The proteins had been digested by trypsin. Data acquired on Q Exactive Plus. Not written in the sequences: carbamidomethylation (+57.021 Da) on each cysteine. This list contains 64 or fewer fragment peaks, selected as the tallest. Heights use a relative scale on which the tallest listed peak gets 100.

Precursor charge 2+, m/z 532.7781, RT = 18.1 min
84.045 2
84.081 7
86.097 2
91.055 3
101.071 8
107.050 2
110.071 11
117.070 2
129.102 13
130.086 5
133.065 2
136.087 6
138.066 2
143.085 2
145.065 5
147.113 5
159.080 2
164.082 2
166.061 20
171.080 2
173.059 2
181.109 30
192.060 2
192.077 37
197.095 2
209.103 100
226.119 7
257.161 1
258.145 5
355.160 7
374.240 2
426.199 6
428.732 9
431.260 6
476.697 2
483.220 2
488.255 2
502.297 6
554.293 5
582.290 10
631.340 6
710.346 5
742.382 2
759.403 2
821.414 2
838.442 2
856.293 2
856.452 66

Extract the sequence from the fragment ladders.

For the precursor at m/z 532.7781 in charge state 2+, the neutral mass is 1063.542 Da.

y ions in order from the C-terminus, measured from water plus a proton (19.018):
y1 147.113: +128.095 = K
y3 374.240: +227.127 = a mass that would fit A + R, or L/I + N, or Q + V
y4 431.260: +57.020 = G
y5 502.297: +71.037 = A
y6 631.340: +129.043 = E
y7 759.403: +128.063 = Q
y8 856.452: +97.049 = P
Subtract the last y ion from the whole peptide (MH+): 208.10 = a mass that would fit A + H

These steps get as far as {208.10}PQEAG{227.127}K, leaving the gaps open.

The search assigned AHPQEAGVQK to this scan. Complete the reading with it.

- AH: calculated 208.096, observed 208.10
- VQ: calculated 227.127, observed 227.127
Calculated mass 1063.541 Da; observed 1063.542 Da.

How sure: very high
Peak annotations: 209.10 b2 | 856.45 y8 | 181.11 a2 | 129.10 y1-H2O | 110.07 imm(H) | 582.29 int. PQEAGV | 428.73 y8++ | 101.07 imm(Q) | 355.16 int. PQE | 226.12 int. PQ | 84.08 imm(K-NH3) | 631.34 y6 | 426.20 int. PQEA | 502.30 y5 | 431.26 y4 | 130.09 y1-NH3 | 147.11 y1 | 258.15 y2-NH3 | 759.40 y7 | 84.05 imm(E-H2O) | 488.26 y9-H2O++ | 838.44 y8-H2O | 483.22 int. PQEAG | 374.24 y3 | 257.16 y2-H2O